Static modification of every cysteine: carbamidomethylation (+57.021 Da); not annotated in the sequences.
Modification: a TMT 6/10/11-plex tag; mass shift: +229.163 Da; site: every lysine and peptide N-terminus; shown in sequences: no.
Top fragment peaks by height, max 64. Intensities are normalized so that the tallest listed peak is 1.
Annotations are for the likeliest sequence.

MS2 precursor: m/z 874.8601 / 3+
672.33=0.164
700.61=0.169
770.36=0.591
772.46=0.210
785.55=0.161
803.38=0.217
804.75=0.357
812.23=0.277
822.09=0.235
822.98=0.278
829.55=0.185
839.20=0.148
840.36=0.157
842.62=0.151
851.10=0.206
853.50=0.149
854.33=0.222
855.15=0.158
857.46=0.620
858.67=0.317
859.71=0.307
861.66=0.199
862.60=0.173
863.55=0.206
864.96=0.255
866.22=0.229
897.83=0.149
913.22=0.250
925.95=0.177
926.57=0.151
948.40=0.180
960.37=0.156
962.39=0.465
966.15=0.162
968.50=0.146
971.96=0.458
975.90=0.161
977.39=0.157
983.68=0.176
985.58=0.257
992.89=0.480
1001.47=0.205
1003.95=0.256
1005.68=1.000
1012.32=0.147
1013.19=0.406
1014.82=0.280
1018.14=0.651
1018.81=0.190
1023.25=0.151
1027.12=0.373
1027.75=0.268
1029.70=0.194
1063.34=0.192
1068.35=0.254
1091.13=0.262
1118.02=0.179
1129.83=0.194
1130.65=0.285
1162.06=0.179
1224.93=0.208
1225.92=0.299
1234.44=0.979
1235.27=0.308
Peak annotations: 672.33 [b6] | 772.46 [y7] | 857.46 [b8] | 1129.83 [y8] | 1224.93 [b21^2]
Best match: GASGGIGQPLSLLLKNSPLVSR
Reliability: very low, 25%
Observed mass: 2621.558 Da

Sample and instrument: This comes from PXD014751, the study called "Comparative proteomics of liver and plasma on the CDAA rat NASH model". The sample analysed here came from Rattus norvegicus. Sample conditions: strain: Han Wistar (RjHan:WI); time: 12 weeks on diet; diet: CDAA and CSAA animals mixed in one TMT plex. Digestion of the proteins employed trypsin. Peptides were fragmented with CID and the spectra were recorded on Orbitrap Fusion Lumos. MS2 resolution: low (0.5 m/z tolerance).